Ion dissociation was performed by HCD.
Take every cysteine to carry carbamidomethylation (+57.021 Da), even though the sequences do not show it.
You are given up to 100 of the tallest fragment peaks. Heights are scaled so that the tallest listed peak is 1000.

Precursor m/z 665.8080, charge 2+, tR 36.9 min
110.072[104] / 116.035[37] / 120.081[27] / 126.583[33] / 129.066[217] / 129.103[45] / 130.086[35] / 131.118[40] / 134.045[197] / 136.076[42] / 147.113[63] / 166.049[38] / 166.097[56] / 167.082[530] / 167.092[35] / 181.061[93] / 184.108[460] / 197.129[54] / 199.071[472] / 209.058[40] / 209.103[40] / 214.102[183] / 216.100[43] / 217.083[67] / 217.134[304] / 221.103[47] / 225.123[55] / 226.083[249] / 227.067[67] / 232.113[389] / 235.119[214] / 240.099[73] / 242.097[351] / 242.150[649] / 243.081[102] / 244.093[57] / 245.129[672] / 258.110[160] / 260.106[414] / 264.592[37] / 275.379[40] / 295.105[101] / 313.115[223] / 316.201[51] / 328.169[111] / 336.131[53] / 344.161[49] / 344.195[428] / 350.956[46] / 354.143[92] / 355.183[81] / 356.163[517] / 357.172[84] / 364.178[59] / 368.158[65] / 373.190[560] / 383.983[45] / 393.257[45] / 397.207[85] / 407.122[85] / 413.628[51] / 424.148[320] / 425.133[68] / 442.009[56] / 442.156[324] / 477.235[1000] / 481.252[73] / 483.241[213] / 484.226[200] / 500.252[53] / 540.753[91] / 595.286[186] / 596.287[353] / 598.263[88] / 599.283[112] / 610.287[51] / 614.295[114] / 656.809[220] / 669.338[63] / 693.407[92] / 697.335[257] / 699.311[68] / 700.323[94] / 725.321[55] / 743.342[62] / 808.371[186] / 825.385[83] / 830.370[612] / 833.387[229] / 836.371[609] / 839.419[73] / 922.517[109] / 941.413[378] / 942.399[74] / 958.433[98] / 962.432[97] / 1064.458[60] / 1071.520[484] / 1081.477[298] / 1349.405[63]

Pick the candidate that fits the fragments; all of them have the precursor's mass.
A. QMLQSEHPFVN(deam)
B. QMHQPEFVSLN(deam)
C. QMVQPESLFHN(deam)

QMLQSEHPFVN(deam), labeled A. Matches among the b and y ions: 10 for A, 4 for B and 4 for C.

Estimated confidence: confident, 99%
Fragment assignments:
| m/z | ion |
|---|---|
| 110.07 | imm(H) |
| 116.04 | y1-H2O |
| 120.08 | imm(F) |
| 134.05 | y1 |
| 199.07 | int SE-H2O |
| 216.10 | int QS |
| 217.08 | int SE |
| 217.13 | int PF-CO |
| 232.11 | a2 |
| 235.12 | int HP |
| 242.10 | b2-H2O |
| 242.15 | int LQ |
| 243.08 | b2-NH3 |
| 245.13 | int PF |
| 260.11 | b2 |
| 336.13 | int SEH-H2O |
| 344.20 | int PFV |
| 354.14 | int SEH |
| 355.18 | b3-H2O |
| 356.16 | b3-NH3 |
| 373.19 | b3 |
| 477.24 | y4 |
| 483.24 | b4-H2O |
| 484.23 | b4-NH3 |
| 540.75 | b9-H2O++ |
| 599.28 | b10++ |
| 614.30 | y5 |
| 656.81 | precursor-H2O++ |
| 699.31 | b6-H2O |
| 725.32 | y6-H2O |
| 743.34 | y6 |
| 830.37 | y7 |
| 836.37 | b7-H2O |
| 941.41 | y8-NH3 |
| 958.43 | y8 |
| 1071.52 | y9 |
| 1081.48 | b9-NH3 |